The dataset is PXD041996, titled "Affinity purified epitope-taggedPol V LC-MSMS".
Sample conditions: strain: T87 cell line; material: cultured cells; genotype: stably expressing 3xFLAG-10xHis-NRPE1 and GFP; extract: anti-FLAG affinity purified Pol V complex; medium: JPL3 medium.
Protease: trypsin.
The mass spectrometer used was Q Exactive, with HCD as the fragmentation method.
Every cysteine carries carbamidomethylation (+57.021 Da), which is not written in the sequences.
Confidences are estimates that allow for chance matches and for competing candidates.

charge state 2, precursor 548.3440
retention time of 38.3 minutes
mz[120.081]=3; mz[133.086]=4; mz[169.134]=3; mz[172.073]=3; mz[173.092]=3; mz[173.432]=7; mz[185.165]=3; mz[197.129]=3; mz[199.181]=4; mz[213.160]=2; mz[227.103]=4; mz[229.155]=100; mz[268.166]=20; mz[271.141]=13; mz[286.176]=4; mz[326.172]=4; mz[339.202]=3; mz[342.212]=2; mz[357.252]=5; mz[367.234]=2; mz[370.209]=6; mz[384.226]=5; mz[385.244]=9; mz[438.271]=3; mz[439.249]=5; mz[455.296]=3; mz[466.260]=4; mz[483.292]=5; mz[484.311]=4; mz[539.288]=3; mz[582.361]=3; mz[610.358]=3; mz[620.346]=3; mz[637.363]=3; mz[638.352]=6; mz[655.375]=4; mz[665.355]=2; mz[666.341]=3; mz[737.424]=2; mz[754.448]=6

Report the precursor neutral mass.
The calculation (m/z − 1.00728) × 2 returns 1094.673 Da.

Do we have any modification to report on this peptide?
No.

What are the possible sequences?
ATLVVGNVLPL
Confidence: 0.99

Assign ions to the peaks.
172.07 = int. GN, 173.09 = b2, 185.17 = int. LV-CO, 213.16 = int. LV, 229.16 = y2, 268.17 = b3-H2O, 271.14 = int. VGN, 286.18 = b3, 357.25 = a4, 367.23 = b4-H2O, 370.21 = int. VVGN, 384.23 = int. GNVL, 385.24 = b4, 484.31 = b5, 637.36 = b7-H2O, 638.35 = b7-NH3, 655.38 = b7, 737.42 = b8-NH3, 754.45 = b8